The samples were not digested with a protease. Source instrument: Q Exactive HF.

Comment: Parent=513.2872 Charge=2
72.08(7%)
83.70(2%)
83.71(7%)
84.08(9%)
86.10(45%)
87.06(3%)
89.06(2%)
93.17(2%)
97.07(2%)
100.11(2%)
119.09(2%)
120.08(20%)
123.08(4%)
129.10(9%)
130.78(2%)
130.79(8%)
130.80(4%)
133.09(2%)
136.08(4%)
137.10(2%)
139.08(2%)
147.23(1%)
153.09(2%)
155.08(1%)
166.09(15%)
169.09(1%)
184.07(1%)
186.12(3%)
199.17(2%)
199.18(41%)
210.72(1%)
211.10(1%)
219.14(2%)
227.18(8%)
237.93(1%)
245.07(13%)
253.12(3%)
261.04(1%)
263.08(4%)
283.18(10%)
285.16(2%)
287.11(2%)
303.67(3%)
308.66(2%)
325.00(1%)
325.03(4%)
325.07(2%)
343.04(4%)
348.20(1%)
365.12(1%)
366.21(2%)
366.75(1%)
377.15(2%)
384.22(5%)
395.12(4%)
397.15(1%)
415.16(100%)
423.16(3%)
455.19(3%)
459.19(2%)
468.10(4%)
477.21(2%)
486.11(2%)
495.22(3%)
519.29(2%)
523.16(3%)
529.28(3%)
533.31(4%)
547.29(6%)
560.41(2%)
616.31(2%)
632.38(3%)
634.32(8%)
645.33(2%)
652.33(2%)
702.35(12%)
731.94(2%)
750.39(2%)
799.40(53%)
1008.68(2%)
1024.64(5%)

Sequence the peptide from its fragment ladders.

The 2+ precursor at m/z 513.2872 corresponds to a neutral mass of 1024.560 Da.

Beginning at water plus a proton (19.018), read the y ions from the C-terminus:
y1 166.09: +147.07 = F
y2 253.12: +87.03 = S
y(n) 645.33: +392.21 = unidentified residues
y(n) 702.35: +57.02 = G
y(n) 799.40: +97.05 = P
Step from the last y ion to MH+: 226.17 = perhaps L/I + L/I

That gives [226.17]PG[392.21]SF; these steps do not settle the rest.

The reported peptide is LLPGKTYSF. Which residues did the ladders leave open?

- LL: calculated 226.168, observed 226.17
- KTY: calculated 392.206, observed 392.21
Total: 1024.559 Da calculated, 1024.560 Da from the precursor.

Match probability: 98%
Ions assigned:
ion	m/z
y1+	166.09
y2+	253.12
y5+	645.33
y6+	702.35
y7+	799.40
b2+	227.18
a2+	199.18
int(PGK)	283.18
int(PGKT)	384.22
int(PGKTY)	547.29
int(PGKTYS)	634.32
immonium K-NH3	84.08
immonium L/I	86.10
immonium F	120.08
immonium Y	136.08